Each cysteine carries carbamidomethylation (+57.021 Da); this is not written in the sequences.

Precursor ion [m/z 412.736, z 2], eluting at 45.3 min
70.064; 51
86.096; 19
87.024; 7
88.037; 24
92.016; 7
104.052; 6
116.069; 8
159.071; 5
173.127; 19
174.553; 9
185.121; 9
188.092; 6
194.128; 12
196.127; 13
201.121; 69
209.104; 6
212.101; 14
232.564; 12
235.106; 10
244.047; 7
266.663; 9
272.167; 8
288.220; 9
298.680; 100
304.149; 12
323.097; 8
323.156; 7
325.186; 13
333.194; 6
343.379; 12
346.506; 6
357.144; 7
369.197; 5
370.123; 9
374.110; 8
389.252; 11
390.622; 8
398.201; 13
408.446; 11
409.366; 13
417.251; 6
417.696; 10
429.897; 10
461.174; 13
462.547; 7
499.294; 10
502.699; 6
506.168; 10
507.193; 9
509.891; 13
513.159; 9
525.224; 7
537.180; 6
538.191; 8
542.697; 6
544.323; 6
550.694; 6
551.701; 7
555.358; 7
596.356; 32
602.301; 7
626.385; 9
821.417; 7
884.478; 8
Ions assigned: 272.167 -> y2 +PR; 499.294 -> y4 +NI; 596.356 -> y5 +P; 298.680 -> y5(2+); 201.121 -> a2; 325.186 -> LPN internal; 70.064 -> immonium P; 86.096 -> immonium L/I
Rank 1: DLPNIPR - 75%
Measured neutral mass: 823.457 Da

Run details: Sample species: Haloferax mediterranei ATCC 33500. Recorded for this sample: strain: R-4 (ATCC 33500); material: membrane fraction (detergent micelles); genotype: wild type; treatment: anaerobic with 50 mM nitrate (denitrifying); time: 6 days anaerobic incubation; medium: 20% salt water with 0.5% yeast extract; extract: Triton X-100 solubilised membrane proteins; method: reversed-phase peptide LC, positive ESI QTOF, Auto MS/MS. The proteins had been digested by trypsin. The spectra were recorded with CID fragmentation.